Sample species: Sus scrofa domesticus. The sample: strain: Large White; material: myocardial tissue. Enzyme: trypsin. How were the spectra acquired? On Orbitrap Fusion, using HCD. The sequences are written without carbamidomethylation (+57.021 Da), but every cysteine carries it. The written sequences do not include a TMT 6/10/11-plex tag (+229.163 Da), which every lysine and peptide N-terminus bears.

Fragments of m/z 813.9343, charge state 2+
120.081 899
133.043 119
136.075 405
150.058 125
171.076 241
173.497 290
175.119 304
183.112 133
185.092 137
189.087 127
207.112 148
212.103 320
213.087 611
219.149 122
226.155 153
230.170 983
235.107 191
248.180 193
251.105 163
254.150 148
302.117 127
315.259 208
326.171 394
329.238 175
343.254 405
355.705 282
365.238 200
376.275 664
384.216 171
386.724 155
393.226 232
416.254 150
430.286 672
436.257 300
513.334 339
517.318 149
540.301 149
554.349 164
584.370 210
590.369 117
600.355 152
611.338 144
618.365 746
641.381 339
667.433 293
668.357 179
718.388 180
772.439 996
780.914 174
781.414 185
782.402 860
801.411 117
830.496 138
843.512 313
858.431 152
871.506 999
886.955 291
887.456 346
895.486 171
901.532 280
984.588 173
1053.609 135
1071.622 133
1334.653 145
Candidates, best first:
#1 LSSTPGVISAFSTM [secure]
Formula: C69[13C]4H120N15[15N]O23S
Monoisotopic mass: 1625.8537 Da
Mass error: +0.2 ppm
Explained intensity: 40%
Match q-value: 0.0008
Specificity: one end was not made by the enzyme
Explained peaks:
imm(F)	120.08
y1	150.06
tag ion	230.17
y2	251.11
int. PGV	254.15
a1	315.26
b1	343.25
b2	430.29
b3	517.32
a4	590.37
b4-H2O	600.36
b4	618.37
b6	772.44
a7	843.51
b7	871.51
b8	984.59
b9-H2O	1053.61
b9	1071.62